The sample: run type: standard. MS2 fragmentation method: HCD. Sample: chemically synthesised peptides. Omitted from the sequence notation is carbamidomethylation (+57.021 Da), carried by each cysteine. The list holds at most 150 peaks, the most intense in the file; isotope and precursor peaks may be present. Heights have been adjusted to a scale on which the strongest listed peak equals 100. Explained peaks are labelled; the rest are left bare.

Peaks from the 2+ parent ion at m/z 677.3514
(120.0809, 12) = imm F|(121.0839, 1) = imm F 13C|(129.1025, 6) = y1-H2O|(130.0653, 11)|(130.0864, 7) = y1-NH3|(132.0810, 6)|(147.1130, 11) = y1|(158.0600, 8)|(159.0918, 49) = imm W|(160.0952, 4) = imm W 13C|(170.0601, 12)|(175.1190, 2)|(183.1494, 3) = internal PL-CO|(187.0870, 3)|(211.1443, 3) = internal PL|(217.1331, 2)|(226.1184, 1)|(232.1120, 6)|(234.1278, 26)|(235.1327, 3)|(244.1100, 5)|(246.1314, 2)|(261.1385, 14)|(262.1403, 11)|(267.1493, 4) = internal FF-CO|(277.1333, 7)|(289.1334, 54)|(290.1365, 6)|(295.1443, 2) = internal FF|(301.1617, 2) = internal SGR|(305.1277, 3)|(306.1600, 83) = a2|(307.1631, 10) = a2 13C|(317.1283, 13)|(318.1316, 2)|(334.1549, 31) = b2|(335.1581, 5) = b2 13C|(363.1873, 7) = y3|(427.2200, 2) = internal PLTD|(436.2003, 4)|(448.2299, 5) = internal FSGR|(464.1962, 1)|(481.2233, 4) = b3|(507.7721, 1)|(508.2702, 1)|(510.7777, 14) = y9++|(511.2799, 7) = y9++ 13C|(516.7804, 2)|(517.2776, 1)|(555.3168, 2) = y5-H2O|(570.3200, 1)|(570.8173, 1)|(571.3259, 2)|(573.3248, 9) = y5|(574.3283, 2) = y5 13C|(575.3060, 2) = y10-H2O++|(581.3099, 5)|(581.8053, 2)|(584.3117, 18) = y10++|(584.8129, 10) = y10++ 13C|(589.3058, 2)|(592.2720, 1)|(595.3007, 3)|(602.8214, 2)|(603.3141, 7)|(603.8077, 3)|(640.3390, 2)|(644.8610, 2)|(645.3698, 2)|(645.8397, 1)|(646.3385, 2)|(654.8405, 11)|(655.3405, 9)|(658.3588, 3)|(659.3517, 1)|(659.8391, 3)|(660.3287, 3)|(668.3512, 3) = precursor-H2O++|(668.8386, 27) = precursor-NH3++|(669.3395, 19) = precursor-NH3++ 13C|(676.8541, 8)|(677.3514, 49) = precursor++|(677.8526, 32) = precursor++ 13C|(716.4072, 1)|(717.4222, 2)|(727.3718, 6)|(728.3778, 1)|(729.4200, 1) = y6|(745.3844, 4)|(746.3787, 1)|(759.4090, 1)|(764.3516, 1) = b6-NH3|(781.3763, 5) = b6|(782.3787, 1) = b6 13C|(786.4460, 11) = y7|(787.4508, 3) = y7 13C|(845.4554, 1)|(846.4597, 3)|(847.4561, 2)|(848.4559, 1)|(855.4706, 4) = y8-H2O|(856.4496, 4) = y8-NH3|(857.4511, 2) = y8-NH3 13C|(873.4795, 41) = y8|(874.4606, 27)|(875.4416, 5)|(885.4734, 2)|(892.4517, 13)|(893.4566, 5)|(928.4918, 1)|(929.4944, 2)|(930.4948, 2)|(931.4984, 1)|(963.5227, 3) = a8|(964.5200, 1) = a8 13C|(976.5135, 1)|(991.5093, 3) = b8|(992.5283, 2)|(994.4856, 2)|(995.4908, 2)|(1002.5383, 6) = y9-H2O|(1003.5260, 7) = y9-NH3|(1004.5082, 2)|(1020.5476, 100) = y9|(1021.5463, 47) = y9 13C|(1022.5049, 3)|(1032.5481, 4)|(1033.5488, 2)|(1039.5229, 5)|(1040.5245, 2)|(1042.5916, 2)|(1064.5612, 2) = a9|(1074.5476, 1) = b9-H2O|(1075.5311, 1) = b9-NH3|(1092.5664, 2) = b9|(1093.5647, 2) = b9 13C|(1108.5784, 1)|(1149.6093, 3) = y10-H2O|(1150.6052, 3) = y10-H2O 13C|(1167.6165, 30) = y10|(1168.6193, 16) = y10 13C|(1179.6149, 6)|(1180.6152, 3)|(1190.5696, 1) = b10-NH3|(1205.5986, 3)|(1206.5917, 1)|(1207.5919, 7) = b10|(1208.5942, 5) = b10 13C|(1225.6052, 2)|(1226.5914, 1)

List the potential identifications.
WFFSGRPLTDK (0.99)

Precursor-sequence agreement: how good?
Calculated m/z: 677.3511; error: +0.4 ppm.